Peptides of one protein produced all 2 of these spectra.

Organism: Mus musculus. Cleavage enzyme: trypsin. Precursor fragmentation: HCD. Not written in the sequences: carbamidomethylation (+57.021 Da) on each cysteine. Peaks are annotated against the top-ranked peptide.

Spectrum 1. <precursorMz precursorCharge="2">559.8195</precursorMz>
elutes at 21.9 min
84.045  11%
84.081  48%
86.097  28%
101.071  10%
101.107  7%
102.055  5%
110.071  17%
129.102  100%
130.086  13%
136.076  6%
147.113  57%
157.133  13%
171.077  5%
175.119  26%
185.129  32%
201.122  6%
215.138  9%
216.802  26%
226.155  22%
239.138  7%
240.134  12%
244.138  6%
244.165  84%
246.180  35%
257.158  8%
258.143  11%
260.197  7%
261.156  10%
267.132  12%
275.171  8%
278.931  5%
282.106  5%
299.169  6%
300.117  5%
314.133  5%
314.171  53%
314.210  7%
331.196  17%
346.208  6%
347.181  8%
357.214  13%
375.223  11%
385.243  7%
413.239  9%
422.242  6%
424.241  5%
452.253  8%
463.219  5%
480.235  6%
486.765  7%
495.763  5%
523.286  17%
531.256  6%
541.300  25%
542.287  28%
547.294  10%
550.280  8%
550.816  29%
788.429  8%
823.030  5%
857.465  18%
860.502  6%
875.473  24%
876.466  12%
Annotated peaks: 147.113 y1+ | 244.165 y2+ | 331.196 y3+ | 422.242 y7++ | 495.763 y8++ | 547.294 b4+ | 788.429 b6+ | 875.473 b7+ | 486.765 b8++ | 129.102 y1-H2O+ | 130.086 y1-NH3+ | 226.155 y2-H2O+ | 314.171 y3-NH3+ | 413.239 y7-H2O++ | 857.465 b7-H2O+ | 101.107 a1+ | 550.816 p-H2O++ | 84.045 imm. Q-NH3 | 84.081 imm. K-NH3 | 86.097 imm. L/I | 101.071 imm. Q
Match: KFRDQLSPK - 0.99

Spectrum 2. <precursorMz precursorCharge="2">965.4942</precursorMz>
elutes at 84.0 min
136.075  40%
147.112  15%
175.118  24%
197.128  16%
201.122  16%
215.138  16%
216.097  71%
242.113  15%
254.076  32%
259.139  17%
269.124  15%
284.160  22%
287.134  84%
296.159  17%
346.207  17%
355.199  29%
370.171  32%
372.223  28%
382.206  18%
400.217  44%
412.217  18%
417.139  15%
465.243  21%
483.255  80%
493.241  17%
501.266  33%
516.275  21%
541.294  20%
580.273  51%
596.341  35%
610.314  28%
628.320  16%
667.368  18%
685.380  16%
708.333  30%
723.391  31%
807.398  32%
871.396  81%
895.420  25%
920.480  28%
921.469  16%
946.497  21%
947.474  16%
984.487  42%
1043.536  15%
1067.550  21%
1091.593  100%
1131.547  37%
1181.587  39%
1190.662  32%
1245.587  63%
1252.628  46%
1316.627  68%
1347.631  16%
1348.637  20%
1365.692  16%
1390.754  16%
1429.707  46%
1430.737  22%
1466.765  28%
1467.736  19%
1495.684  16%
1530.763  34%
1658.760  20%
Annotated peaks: 147.112 y1+ | 346.207 y3+ | 493.241 y4+ | 580.273 y5+ | 708.333 y6+ | 871.396 y7+ | 984.487 y8+ | 1131.547 y9+ | 1245.587 y10+ | 1316.627 y11+ | 1429.707 y12+ | 1530.763 y13+ | 216.097 b3+ | 287.134 b4+ | 400.217 b5+ | 501.266 b6+ | 685.380 b8+ | 946.497 b10+ | 516.275 y5-CH4SO+ | 807.398 y7-CH4SO+ | 920.480 y8-CH4SO+ | 1067.550 y9-CH4SO+ | 1181.587 y10-CH4SO+ | 1252.628 y11-CH4SO+ | 1466.765 y13-CH4SO+ | 269.124 b4-H2O+ | 382.206 b5-H2O+ | 483.255 b6-H2O+ | 596.341 b7-H2O+ | 667.368 b8-H2O+ | 259.139 a4+ | 372.223 a5+ | 197.128 internal LT-H2O | 215.138 internal LT | 136.075 imm. Y
Match: SGAALTLANFIYQSM(+15.99)AQK - 0.99

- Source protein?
  Unconventional myosin-Ia (Myo1a, O88329).

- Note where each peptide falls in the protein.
  SGAALTLANFIYQSMAQK (769-786), KFRDQLSPK (831-839).

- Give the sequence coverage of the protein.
  Out of 1043 residues, 27; that is 3%.